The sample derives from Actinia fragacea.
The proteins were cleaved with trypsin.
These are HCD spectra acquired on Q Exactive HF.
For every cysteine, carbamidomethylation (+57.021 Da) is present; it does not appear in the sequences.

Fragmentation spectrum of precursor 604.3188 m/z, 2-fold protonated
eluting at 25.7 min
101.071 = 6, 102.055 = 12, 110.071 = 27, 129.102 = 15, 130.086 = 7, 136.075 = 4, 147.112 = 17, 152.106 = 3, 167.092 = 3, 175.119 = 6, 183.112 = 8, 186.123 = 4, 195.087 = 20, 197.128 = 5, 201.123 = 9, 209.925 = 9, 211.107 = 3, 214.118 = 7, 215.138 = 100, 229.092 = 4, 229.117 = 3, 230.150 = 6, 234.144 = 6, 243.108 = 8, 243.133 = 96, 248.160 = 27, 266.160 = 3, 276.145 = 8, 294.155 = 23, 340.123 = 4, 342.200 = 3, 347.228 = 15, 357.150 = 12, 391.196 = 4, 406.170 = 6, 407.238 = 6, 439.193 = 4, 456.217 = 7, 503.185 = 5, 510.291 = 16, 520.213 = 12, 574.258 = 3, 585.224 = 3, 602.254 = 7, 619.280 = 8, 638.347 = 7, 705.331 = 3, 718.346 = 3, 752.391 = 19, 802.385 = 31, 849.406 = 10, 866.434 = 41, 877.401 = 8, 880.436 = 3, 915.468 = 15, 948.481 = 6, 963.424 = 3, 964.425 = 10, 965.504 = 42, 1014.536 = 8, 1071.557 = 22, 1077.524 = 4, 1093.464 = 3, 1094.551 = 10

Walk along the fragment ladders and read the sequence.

Precursor m/z 604.3188 at 2+ works out to 1206.623 Da neutral mass.

y-ion ladder, read starting at the C-terminus, from H2O plus a proton (19.018):
y1 147.112: +128.094 = K
y2 248.160: +101.048 = T
y3 347.228: +99.068 = V
y4 510.291: +163.063 = Y
y5 638.347: +128.056 = Q
y6 752.391: +114.044 = N
y7 866.434: +114.043 = N
y8 965.504: +99.070 = V
y9 1094.551: +129.047 = E
End of the y ladder to MH+: 113.08 = L/I

b series | from N-terminus | start H+ (1.007):
b2 243.133: +242.126 = possibly E + L/I, or K + N (order not shown)
b3 342.200: +99.067 = V

The peptide comes out as LEVNNQYVTK, calculated mass 1206.624 Da. The mass differences alone cannot distinguish L from I.

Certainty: high
Annotated peaks: 215.138 a2; 243.133 b2; 965.504 y8; 866.434 y7; 248.160 y2; 752.391 y6; 147.112 y1; 510.291 y4; 129.102 y1-H2O; 347.228 y3; 357.150 int(NNQ); 102.055 immonium E; 520.213 int(NNQY); 1094.551 y9; 849.406 y7-NH3; 201.123 int(VT); 243.108 int(NQ); 183.112 int(VT-H2O); 130.086 y1-NH3; 214.118 int(VN); 456.217 int(VNNQ); 638.347 y5; 406.170 int(NQY); 948.481 y8-NH3; 230.150 y2-H2O; 101.071 immonium Q; 186.123 int(VN-CO); 1077.524 y9-NH3; 136.075 immonium Y; 229.092 int(NN); 391.196 int(QYV); 229.117 int(EV); 342.200 b3; 211.107 int(EV-H2O)